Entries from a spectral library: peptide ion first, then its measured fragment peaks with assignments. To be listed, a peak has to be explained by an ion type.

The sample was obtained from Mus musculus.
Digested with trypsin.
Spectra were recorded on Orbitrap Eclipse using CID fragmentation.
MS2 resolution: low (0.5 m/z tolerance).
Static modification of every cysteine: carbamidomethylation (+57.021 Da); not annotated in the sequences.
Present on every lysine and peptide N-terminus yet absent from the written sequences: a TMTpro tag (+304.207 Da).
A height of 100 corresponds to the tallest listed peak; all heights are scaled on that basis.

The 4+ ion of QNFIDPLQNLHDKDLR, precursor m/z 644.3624
288.3 (14) <y2>
347.8 (10) <b3++>
433.4 (7) <b1>
544.6 (6) <y6++>
547.5 (28) <b2>
551.9 (67) <y11+++>
590.4 (22) <y12+++>
601.1 (4) <y7++>
658.2 (7) <y8++>
694.5 (23) <b3>
695.5 (8) <b3 iso1>
722.2 (12) <y9++>
763.4 (64) <b14+++>
807.5 (16) <b4>
808.5 (4) <b4 iso1>
827.0 (44) <y11++>
884.8 (100) <y12++>
922.4 (26) <b5>
923.5 (11) <b5 iso1>
941.3 (24) <y13++>
How sure: 99%

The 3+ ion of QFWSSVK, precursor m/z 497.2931
319.2 (10) <y3++>
362.8 (32) <y4++>
418.3 (8) <b4-H2O++>
427.4 (100) <b4++>
451.4 (58) <y1>
452.5 (8) <y1 iso1>
520.4 (23) <b6++ or y6-H2O++>
637.4 (67) <y3>
638.4 (19) <y3 iso1>
724.5 (7) <y4>
766.4 (9) <b3>
853.5 (10) <b4>
How sure: 85%

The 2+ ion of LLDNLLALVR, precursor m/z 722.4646
418.3 (37) <b1>
646.5 (43) <b3>
760.5 (15) <b4>
798.5 (91) <y7>
873.5 (13) <b5>
913.6 (42) <y8>
986.7 (25) <b6>
1026.6 (100) <y9>
1170.7 (36) <b8>
1269.8 (21) <b9>
1270.8 (14) <b9 iso1>
How sure: 99%

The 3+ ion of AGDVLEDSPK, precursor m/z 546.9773
318.3 (21) <y3++>
380.9 (52) <b5++>
440.4 (15) <y5++>
445.3 (88) <b6++>
451.4 (61) <y1>
496.9 (9) <y6++>
502.9 (79) <b7++>
520.4 (12) <a3>
537.3 (14) <b8-H2O++ or y7-H2O++>
635.5 (13) <y3>
647.5 (78) <b4>
732.5 (31) <y4-H2O or a5>
750.4 (19) <y4>
760.6 (100) <b5>
889.6 (55) <b6>
890.6 (10) <b6 iso1>
1004.5 (12) <b7>
1091.6 (46) <b8>
How sure: 98%

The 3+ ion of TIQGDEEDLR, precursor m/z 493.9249
175.1 (7) <y1>
260.2 (6) <b2++>
288.1 (7) <y2>
324.3 (87) <b3++>
352.9 (23) <b4++>
388.6 (17) <y6++>
403.2 (15) <y3>
406.4 (25) <b1>
408.2 (14) <y7-H2O++>
417.3 (30) <y7++>
474.8 (33) <b6++>
481.6 (62) <y8++>
519.4 (73) <b2>
520.3 (9) <b2 iso1>
532.3 (27) <y4>
539.3 (10) <b7++>
647.5 (29) <b3>
661.4 (22) <y5>
662.5 (12) <y5 iso1>
704.5 (7) <b4>
776.4 (12) <y6>
819.4 (6) <b5>
833.5 (100) <y7>
How sure: 99%